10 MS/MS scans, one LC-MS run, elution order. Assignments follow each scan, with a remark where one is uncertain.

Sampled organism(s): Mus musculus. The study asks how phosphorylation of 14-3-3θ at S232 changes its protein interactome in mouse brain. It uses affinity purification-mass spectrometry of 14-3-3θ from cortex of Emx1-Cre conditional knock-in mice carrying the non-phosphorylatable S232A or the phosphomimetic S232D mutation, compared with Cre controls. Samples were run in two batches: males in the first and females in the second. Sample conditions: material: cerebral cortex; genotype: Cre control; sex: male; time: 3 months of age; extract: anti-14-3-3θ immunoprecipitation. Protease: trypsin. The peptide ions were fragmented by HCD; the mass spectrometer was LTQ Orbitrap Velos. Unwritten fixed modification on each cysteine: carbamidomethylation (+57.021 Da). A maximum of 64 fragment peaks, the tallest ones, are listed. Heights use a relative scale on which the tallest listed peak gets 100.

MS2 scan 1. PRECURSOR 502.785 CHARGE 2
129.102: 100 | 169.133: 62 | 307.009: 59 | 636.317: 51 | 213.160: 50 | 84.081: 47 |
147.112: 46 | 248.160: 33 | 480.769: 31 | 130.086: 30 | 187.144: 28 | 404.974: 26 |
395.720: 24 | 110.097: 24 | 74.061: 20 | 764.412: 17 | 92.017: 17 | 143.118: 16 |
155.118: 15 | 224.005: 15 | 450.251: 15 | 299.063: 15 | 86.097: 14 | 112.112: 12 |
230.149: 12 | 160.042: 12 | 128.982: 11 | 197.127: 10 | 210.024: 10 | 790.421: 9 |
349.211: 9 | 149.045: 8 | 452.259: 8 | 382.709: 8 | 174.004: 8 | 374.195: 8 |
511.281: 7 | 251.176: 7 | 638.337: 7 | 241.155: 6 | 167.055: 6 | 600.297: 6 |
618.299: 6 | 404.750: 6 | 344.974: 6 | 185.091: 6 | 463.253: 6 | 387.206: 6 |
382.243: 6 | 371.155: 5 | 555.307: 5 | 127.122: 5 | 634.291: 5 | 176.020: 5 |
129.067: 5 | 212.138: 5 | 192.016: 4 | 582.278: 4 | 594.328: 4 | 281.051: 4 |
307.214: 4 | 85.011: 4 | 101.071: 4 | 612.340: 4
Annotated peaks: 74.061 -> Imm-T; 84.081 -> Imm-K-NH3; 86.097 -> Imm-L/I; 129.102 -> y1-H2O; 130.086 -> y1-NH3; 147.112 -> y1; 213.160 -> a2; 230.149 -> y2-H2O; 241.155 -> b2; 248.160 -> y2; 349.211 -> y3; 374.195 -> y7-NH3^2; 382.709 -> y7^2; 450.251 -> y4; 555.307 -> b5; 618.299 -> y6-H2O; 636.317 -> y6; 764.412 -> y7
Top hit: (+26.02)-TLKGETTTK (very likely)
PTMs: an acetaldehyde adduct on the N-terminus; Protein: Immunoglobulin G-binding protein G (spg, P06654)

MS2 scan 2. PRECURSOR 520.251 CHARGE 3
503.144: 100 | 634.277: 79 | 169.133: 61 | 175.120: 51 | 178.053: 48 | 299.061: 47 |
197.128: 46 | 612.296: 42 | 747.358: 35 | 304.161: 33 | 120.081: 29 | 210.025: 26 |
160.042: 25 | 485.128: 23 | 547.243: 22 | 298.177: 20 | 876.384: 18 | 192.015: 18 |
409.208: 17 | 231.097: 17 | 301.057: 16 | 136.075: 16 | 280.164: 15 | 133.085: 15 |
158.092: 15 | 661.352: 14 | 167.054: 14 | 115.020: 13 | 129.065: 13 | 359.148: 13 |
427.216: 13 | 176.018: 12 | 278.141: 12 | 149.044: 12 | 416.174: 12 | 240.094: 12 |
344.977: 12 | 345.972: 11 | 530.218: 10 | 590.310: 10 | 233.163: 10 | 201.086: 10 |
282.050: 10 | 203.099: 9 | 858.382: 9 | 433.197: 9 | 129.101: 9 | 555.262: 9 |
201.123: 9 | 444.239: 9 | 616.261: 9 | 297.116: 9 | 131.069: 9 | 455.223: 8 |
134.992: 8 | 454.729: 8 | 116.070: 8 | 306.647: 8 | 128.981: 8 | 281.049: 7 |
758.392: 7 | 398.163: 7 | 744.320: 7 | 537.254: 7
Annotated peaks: 129.065 -> int GA; 158.092 -> y1-NH3; 169.133 -> a2; 175.120 -> y1; 197.128 -> b2; 201.086 -> int AE; 201.123 -> int VT; 231.097 -> int TE; 280.164 -> b3-H2O; 298.177 -> b3; 304.161 -> y2; 409.208 -> b4-H2O; 416.174 -> y3-NH3; 427.216 -> b4; 433.197 -> y3; 530.218 -> y4-NH3; 547.243 -> y4; 612.296 -> b6; 616.261 -> y5-H2O; 634.277 -> y5; 747.358 -> y6; 858.382 -> y7-H2O
Top hit: (+26.02)-AVTEQGAELSNEER (very likely)
PTMs: an acetaldehyde adduct on the N-terminus; Protein: 14-3-3 protein theta (Ywhaq, P68254)

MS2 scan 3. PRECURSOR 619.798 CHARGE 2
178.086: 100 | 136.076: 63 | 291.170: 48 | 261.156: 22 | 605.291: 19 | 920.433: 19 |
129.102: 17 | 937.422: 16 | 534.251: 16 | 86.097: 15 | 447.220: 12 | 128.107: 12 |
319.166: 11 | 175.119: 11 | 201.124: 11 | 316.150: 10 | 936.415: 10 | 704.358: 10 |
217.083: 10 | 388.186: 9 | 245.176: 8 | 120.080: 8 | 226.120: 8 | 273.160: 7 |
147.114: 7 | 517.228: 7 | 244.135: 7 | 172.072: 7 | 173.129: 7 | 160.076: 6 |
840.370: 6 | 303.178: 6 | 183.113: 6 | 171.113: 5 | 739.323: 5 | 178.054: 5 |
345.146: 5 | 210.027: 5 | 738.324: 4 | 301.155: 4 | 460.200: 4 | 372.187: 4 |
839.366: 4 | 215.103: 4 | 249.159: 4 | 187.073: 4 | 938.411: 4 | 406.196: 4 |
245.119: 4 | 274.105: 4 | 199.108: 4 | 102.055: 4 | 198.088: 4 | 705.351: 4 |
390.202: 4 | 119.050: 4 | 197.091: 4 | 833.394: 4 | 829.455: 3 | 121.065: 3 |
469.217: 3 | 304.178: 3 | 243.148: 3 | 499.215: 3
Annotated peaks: 86.097 -> Imm-L/I; 102.055 -> Imm-E; 129.102 -> y1-H2O; 136.076 -> Imm-Y; 147.114 -> y1; 171.113 -> int VA; 173.129 -> int LS-CO; 178.086 -> a1; 183.113 -> int LS-H2O; 187.073 -> int GE; 201.124 -> int LS; 217.083 -> int SE; 261.156 -> y2; 274.105 -> int SGE; 291.170 -> a2; 301.155 -> b2-H2O; 316.150 -> int SEV; 319.166 -> b2; 372.187 -> y3-H2O; 388.186 -> b3-H2O; 390.202 -> y3; 406.196 -> b3; 447.220 -> y4; 517.228 -> b4-H2O; 534.251 -> y5; 605.291 -> y6; 704.358 -> y7; 705.351 -> b6; 833.394 -> y8; 920.433 -> y9
Top hit: (+42.01)-YLSEVASGENK (very likely)
PTMs: acetylation on the N-terminus; Formula: C53H83N13O21; Protein: 14-3-3 protein beta/alpha (Ywhab, Q9CQV8)

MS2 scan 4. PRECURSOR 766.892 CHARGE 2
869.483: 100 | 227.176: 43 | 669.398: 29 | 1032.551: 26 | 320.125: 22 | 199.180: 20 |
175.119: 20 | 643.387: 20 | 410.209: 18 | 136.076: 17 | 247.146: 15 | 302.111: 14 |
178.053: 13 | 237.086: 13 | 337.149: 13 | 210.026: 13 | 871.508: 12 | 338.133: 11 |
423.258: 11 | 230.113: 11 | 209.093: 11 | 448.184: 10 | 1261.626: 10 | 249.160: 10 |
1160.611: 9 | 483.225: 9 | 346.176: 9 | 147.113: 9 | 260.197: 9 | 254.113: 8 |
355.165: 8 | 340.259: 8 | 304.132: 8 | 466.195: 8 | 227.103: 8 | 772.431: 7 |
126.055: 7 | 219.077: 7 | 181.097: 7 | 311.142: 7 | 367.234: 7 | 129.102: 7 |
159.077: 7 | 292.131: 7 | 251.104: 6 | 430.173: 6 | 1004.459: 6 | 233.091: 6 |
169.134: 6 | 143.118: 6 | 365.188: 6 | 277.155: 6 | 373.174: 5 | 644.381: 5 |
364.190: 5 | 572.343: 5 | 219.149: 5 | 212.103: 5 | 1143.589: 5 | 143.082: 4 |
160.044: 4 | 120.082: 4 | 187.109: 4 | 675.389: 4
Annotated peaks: 136.076 -> Imm-Y; 143.082 -> a1; 175.119 -> y1; 254.113 -> b2-H2O; 355.165 -> b3-H2O; 373.174 -> b3; 483.225 -> b4-H2O; 572.343 -> y5; 643.387 -> y6; 772.431 -> y7; 869.483 -> y8; 1032.551 -> y9; 1143.589 -> y10-NH3; 1160.611 -> y10
Top hit: (+42.01)-QTTQYPEANALVR (likely)

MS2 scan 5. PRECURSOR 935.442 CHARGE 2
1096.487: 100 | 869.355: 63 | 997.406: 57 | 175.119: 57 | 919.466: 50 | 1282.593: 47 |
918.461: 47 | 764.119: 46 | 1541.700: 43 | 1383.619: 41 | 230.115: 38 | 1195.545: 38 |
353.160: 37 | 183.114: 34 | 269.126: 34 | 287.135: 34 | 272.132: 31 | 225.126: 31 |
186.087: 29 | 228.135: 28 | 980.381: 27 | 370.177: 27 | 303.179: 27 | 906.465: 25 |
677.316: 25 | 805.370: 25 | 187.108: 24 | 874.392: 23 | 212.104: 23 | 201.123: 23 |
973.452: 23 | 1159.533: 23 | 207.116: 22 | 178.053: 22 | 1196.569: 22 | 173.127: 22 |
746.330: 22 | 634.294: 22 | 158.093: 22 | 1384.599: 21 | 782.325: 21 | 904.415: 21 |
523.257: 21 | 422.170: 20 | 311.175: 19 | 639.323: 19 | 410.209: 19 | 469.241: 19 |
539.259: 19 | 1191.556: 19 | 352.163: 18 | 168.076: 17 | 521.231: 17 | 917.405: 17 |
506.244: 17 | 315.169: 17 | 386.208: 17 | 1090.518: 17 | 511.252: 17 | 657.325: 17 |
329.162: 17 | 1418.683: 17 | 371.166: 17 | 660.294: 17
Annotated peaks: 173.127 -> a2; 183.114 -> b2-H2O; 201.123 -> b2; 269.126 -> int TQG-H2O; 287.135 -> int TQG; 311.175 -> b3-H2O; 386.208 -> b4; 469.241 -> b5-H2O; 657.325 -> b7-H2O; 782.325 -> y6; 869.355 -> y7; 980.381 -> y8-NH3; 997.406 -> y8; 1096.487 -> y9; 1195.545 -> y10; 1282.593 -> y11; 1383.619 -> y12; 1541.700 -> y14
Top hit: VTQGTTSVVQSFNRGD(+14.02)C (likely); or VTQGTTSVVQSFNR(+14.02)GDC (long shot)

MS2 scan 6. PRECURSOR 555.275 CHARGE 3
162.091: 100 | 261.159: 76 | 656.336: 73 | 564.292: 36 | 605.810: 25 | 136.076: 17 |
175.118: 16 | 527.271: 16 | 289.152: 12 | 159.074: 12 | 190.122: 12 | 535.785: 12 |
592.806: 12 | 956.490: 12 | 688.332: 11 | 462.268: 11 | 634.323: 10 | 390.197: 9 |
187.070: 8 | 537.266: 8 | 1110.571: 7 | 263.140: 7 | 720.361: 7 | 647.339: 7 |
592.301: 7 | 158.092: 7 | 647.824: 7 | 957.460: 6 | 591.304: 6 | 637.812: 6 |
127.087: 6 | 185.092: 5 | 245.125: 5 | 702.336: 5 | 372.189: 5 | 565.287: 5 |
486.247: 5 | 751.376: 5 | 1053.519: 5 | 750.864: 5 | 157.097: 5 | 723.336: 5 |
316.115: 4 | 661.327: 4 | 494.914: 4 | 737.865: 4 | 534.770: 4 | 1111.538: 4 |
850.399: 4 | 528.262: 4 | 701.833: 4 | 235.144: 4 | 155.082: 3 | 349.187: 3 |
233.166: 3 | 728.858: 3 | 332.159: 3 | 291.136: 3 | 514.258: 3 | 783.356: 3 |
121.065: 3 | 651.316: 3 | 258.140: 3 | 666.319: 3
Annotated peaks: 127.087 -> int GP-CO; 136.076 -> Imm-Y; 155.082 -> int GP; 158.092 -> y1-NH3; 175.118 -> y1; 245.125 -> y2-NH3; 261.159 -> a2; 289.152 -> b2; 332.159 -> y3-NH3; 349.187 -> y3; 372.189 -> b3-H2O; 390.197 -> b3; 462.268 -> y4; 527.271 -> y9-NH3^2; 528.262 -> b9-H2O^2; 535.785 -> y9^2; 537.266 -> b9^2; 564.292 -> y10^2; 591.304 -> y5; 605.810 -> y11-CH4SO^2; 637.812 -> y11^2; 656.336 -> y12-CH4SO^2; 688.332 -> y12^2; 701.833 -> b12^2; 702.336 -> y6-H2O; 720.361 -> y6; 956.490 -> y8-NH3; 1053.519 -> y9-NH3; 1110.571 -> y10-NH3
Top hit: (+26.02)-VYTM(+15.99)GPPREELSSR (very likely)
PTMs: an acetaldehyde adduct on the N-terminus and oxidation on M4

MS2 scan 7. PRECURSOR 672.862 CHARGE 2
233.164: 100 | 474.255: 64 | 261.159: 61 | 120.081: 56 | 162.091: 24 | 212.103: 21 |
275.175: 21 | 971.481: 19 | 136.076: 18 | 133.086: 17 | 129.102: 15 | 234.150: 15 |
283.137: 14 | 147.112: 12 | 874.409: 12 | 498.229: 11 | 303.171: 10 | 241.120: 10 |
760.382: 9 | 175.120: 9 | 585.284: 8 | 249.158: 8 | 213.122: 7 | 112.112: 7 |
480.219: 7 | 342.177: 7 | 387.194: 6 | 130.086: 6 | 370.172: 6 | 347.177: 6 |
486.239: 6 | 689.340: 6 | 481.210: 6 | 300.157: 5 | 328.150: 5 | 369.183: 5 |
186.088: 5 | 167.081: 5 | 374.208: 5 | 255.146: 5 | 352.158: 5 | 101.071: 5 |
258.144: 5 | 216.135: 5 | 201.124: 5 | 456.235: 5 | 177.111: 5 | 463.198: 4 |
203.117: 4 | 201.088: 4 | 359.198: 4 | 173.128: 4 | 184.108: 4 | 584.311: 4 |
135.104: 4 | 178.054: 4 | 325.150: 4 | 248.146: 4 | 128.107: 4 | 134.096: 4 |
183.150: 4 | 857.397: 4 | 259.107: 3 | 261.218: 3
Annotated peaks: 101.071 -> Imm-Q; 120.081 -> Imm-F; 129.102 -> y1-H2O; 130.086 -> y1-NH3; 147.112 -> y1; 184.108 -> int PN-CO; 186.088 -> int NA; 212.103 -> int PN; 213.122 -> int PE(+14.02)-CO; 216.135 -> y2-H2O; 233.164 -> a2; 241.120 -> int PE(+14.02); 261.159 -> b2; 283.137 -> int PNA; 328.150 -> int PE(+14.02)S; 370.172 -> int PNAS; 474.255 -> y4; 486.239 -> y9^2; 498.229 -> int PNASQ; 585.284 -> y5-NH3; 689.340 -> y6; 760.382 -> y7; 857.397 -> y8-NH3; 971.481 -> y9
Top hit: FLIPNASQPE(+14.02)SK (very likely)
PTMs: methylation on E10; Formula: C61H97N15O19; Protein: 14-3-3 protein zeta/delta (Ywhaz, P63101)

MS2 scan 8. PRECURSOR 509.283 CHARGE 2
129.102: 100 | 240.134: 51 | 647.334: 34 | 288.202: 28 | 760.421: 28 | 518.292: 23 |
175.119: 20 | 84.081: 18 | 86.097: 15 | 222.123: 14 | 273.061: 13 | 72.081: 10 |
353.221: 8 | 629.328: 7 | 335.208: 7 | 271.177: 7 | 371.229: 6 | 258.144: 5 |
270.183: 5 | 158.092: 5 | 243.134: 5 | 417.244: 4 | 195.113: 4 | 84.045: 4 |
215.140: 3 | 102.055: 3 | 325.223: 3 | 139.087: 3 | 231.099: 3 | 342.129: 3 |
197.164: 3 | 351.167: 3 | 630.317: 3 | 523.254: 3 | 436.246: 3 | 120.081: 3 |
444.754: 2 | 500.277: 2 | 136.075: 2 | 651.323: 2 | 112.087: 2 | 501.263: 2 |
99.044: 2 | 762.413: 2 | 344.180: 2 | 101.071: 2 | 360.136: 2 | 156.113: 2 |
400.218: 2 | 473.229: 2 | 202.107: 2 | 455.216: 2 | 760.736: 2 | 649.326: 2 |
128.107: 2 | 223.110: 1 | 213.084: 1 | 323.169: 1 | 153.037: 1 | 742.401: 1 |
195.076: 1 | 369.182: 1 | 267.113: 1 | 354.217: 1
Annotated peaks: 84.045 -> Imm-E-H2O; 84.081 -> Imm-K-NH3; 86.097 -> Imm-L/I; 102.055 -> a1; 112.087 -> Imm-R-NH3; 158.092 -> y1-NH3; 175.119 -> y1; 213.084 -> int ET-H2O; 215.140 -> int IE-CO; 231.099 -> int ET; 240.134 -> b2-H2O; 243.134 -> int IE; 258.144 -> b2; 271.177 -> y2-NH3; 288.202 -> y2; 344.180 -> int IET; 353.221 -> b3-H2O; 371.229 -> b3; 400.218 -> y3-NH3; 417.244 -> y3; 436.246 -> y7-NH3^2; 444.754 -> y7^2; 500.277 -> b4; 501.263 -> y4-NH3; 518.292 -> y4; 629.328 -> y5-H2O; 647.334 -> y5; 742.401 -> y6-H2O; 760.421 -> y6
Top hit: EKIETELR (very likely)
PTMs: none; Formula: C43H76N12O16

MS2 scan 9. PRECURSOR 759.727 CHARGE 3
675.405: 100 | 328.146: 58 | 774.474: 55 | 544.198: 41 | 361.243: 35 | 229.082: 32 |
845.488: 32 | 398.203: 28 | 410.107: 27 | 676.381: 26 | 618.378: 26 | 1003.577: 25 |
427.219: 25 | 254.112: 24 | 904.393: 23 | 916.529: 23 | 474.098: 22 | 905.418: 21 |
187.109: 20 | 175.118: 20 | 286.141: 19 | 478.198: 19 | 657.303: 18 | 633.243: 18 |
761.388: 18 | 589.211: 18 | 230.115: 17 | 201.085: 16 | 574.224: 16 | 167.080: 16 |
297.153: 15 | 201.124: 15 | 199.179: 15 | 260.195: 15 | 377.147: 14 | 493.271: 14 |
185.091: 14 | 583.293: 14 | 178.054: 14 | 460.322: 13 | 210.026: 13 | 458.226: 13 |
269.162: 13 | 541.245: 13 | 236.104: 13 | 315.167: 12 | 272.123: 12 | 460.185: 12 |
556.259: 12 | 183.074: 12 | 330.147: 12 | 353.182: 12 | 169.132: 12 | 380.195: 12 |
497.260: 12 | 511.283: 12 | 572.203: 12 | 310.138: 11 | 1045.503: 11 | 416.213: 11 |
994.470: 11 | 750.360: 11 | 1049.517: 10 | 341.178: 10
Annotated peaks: 254.112 -> int PSS-H2O; 260.195 -> y2; 272.123 -> int PSS; 310.138 -> b3-H2O; 315.167 -> int VGGT; 328.146 -> b3; 361.243 -> y3; 377.147 -> int M(+15.99)TQ; 427.219 -> b4; 478.198 -> int M(+15.99)TQT; 618.378 -> y6; 657.303 -> b6-H2O; 675.405 -> y7; 774.474 -> y8; 904.393 -> b8; 916.529 -> y10; 1003.577 -> y11
Top hit: (+27.99)-ADIVM(+15.99)TQTPSSVSAAVGGTVTIK (toss-up)

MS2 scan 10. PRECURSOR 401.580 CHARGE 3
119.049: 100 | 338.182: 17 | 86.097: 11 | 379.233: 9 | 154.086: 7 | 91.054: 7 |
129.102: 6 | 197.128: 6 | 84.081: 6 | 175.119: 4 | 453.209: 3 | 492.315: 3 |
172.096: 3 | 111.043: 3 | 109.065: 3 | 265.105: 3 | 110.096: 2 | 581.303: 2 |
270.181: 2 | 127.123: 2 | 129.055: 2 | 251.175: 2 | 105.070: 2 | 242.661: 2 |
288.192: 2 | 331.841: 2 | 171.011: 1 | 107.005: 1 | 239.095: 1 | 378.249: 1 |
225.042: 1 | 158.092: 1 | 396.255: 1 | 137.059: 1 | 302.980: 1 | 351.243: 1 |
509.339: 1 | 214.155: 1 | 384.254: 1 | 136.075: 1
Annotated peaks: 84.081 -> Imm-K-NH3; 86.097 -> Imm-L/I; 127.123 -> a1; 136.075 -> Imm-Y; 158.092 -> y1-NH3; 175.119 -> y1; 251.175 -> b2-NH3; 338.182 -> y2; 378.249 -> b3-H2O; 379.233 -> b3-NH3; 396.255 -> b3; 453.209 -> y3; 492.315 -> b4-NH3; 509.339 -> b4; 581.303 -> y4
Top hit: (+26.02)-KLQLIKDYR (toss-up)